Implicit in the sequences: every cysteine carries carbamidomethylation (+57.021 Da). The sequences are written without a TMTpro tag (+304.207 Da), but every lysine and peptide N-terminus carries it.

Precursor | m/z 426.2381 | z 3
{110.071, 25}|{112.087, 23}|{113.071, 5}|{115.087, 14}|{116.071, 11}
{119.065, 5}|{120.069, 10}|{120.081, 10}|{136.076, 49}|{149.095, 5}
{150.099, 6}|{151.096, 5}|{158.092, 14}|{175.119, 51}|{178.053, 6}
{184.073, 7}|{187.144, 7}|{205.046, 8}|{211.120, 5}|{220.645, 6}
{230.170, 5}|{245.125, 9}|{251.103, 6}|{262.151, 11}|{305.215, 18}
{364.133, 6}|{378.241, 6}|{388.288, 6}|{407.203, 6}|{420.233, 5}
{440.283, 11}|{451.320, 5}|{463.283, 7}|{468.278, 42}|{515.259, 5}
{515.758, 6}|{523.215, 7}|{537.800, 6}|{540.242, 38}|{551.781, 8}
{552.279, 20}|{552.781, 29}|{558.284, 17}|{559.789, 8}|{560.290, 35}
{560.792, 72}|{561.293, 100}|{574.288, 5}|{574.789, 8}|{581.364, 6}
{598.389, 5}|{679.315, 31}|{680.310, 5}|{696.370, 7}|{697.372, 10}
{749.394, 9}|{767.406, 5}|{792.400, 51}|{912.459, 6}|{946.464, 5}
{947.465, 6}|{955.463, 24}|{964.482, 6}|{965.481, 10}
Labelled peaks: 112.087: imm(R-NH3), 136.076: imm(Y), 158.092: y1-NH3, 175.119: y1, 245.125: y2-NH3, 262.151: y2, 305.215: whole tag, 407.203: y3-H2O, 420.233: p-H2O 3+, 440.283: a1, 468.278: b1, 523.215: y4-NH3, 540.242: y4, 581.364: b2, 679.315: y5-NH3, 792.400: y6-NH3
What it could be:
1. YLRDYSR | 95%
Matched intensity: 39% | Bonds covered: 5 of 6 | Taxon: Mus musculus

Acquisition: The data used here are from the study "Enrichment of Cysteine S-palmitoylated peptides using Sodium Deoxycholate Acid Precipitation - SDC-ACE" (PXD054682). Organisms in this study: Acyrthosiphon pisum and Mus musculus. Cleavage enzyme: trypsin. Fragmentation was done with HCD.